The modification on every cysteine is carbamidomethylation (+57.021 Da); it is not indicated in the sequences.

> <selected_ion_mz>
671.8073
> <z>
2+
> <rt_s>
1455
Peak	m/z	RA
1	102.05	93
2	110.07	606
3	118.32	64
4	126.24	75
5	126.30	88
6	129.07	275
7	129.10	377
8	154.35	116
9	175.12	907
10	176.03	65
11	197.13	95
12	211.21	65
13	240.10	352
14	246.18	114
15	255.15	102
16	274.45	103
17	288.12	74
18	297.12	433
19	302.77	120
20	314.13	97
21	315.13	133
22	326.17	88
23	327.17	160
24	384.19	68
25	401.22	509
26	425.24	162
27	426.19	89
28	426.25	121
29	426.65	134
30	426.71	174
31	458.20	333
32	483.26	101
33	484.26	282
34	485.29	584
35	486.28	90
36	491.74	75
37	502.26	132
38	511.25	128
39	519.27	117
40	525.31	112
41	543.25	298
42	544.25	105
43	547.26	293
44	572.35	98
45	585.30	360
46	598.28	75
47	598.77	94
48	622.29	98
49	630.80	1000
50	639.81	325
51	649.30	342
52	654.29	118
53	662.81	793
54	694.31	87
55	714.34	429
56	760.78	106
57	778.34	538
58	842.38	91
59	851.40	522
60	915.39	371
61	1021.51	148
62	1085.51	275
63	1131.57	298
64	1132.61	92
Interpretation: EQGLHEM[+15.9949]TPER
Estimated probability: 99%
Intensity explained: 60% | Backbone bonds with an ion: 8 of 10 | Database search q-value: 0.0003 | From protein: Uncharacterized protein, isoform A (CG5134, E1JGK8) | Protein positions: 46-56 | Protein's organism: Drosophila melanogaster | Precursor neutral mass: 1341.600 Da
Assigned peaks: 102.05 -> a1, 110.07 -> imm H, 175.12 -> y1, 240.10 -> b2-H2O, 297.12 -> b3-H2O, 315.13 -> b3, 384.19 -> y3-NH3, 401.22 -> y3, 458.20 -> y7++, 484.26 -> y4-H2O, 502.26 -> y4, 543.25 -> y9++, 547.26 -> b5-H2O, 585.30 -> y5-CH4SO, 598.28 -> y10-H2O++, 598.77 -> y10-NH3++, 639.81 -> precursor-CH4SO++, 649.30 -> y5, 662.81 -> precursor-H2O++, 694.31 -> b6, 714.34 -> y6-CH4SO, 778.34 -> y6, 851.40 -> y7-CH4SO, 915.39 -> y7, 1021.51 -> y9-CH4SO, 1085.51 -> y9

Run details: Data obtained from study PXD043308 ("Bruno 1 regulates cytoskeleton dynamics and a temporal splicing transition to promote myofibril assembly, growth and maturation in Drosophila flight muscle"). The sample was taken from Drosophila melanogaster. Sample conditions: material: flight muscle. The protease here was trypsin. Fragmentation was carried out by HCD, with Q Exactive HF as the instrument.